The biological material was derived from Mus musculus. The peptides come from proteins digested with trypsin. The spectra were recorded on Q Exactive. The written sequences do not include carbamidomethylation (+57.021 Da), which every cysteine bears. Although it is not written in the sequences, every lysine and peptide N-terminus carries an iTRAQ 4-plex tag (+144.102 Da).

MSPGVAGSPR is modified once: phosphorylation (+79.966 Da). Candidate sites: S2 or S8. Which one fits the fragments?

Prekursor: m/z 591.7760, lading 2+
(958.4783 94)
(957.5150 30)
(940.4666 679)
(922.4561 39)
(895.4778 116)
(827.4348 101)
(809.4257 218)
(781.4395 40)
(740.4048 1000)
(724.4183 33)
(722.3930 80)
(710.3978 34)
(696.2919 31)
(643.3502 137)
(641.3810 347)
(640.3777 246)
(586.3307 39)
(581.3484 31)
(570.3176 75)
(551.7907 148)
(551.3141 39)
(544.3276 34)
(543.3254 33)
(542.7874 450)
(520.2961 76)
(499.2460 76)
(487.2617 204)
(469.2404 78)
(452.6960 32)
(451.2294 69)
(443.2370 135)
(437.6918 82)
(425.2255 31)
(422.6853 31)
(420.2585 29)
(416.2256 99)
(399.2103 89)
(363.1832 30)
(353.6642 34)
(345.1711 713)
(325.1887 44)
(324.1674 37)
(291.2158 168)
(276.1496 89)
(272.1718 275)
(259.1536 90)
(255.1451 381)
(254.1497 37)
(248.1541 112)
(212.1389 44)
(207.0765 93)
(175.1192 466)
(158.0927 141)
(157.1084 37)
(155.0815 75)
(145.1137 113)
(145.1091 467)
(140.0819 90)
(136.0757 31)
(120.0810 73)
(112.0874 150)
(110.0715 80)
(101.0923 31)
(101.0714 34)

The site turns out to be S2: MS[Phospho]PGVAGSPR. The site that agrees with y5 at 487.2617, y7 at 643.3502 and y8 at 740.4048 is S2 and not S8.

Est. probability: 99%
Peak assignments:
112.0874 → R-NH3 immonium
145.1091 → whole tag
155.0815 → int PG
157.1084 → y1-H2O
158.0927 → y1-NH3
175.1192 → y1
248.1541 → a1
254.1497 → int PGV
255.1451 → y2-NH3
272.1718 → y2
276.1496 → b1
325.1887 → int PGVA
345.1711 → b2-H3PO4
416.2256 → y4
469.2404 → int PGVAGS
487.2617 → y5
499.2460 → b4-H3PO4
542.7874 → p-H3PO4++
586.3307 → y6
643.3502 → y7
696.2919 → b5
722.3930 → y8-H2O
740.4048 → y8
809.4257 → y9-H3PO4